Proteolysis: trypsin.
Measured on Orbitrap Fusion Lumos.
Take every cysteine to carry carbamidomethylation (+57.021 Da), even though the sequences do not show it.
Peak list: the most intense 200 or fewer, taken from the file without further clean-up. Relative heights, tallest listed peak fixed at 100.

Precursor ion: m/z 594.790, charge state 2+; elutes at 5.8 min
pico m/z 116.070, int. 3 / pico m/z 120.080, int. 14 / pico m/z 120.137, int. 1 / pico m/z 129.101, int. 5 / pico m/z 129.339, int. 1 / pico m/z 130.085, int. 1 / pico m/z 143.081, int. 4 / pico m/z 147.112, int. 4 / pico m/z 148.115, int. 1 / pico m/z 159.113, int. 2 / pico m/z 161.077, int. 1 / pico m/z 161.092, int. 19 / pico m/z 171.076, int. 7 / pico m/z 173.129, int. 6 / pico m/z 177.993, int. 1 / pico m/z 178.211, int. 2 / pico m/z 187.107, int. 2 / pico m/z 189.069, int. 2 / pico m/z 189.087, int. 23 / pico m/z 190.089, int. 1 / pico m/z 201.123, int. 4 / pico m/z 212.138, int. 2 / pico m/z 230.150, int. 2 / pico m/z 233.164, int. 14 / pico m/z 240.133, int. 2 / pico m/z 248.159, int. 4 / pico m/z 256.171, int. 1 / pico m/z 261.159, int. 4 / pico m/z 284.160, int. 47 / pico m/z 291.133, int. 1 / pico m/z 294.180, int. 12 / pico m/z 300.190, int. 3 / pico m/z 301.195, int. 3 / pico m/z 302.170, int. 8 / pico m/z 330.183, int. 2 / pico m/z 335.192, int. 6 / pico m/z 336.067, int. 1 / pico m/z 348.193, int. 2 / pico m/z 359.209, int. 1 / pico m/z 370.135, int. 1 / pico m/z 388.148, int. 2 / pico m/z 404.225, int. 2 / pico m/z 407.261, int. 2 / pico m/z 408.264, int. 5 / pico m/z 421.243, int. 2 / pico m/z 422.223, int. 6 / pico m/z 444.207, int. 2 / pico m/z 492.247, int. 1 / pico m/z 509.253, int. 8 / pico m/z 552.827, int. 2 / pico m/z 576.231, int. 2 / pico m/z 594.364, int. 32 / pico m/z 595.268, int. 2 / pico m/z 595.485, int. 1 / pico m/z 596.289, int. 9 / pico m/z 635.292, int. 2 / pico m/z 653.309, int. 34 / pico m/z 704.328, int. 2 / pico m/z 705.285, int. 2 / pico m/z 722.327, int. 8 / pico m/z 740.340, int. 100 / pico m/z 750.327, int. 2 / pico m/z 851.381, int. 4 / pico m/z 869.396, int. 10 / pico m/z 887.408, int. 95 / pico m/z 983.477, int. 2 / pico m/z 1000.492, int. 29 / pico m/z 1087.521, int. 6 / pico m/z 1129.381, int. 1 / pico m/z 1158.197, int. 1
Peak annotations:
- 147.112: y1
- 248.159: y2
- 335.192: y3
- 422.223: y4
- 509.253: y5
- 653.309: y7
- 740.340: y8
- 887.408: y9
- 444.207: y9 2+
- 1000.492: y10
- 1087.521: y11
- 189.087: b2
- 302.170: b3
- 129.101: y1-H2O
- 130.085: y1-NH3
- 230.150: y2-H2O
- 635.292: y7-H2O
- 722.327: y8-H2O
- 869.396: y9-H2O
- 171.076: b2-H2O
- 284.160: b3-H2O
- 161.092: a2
- 173.129: internal SL-CO
- 201.123: internal SL
- 233.164: internal LF-CO
- 261.159: internal LF
- 330.183: internal SLF-H2O
- 348.193: internal SLF
- 120.080: F immonium
- 190.089: b2 M+1
Putative peptide: TSLFSGSSSSTK
Conf.: near certain
Molecular formula: C49H81N13O21; Share of listed intensity explained: 79%; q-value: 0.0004; Residues the ladder does not order: G6-S7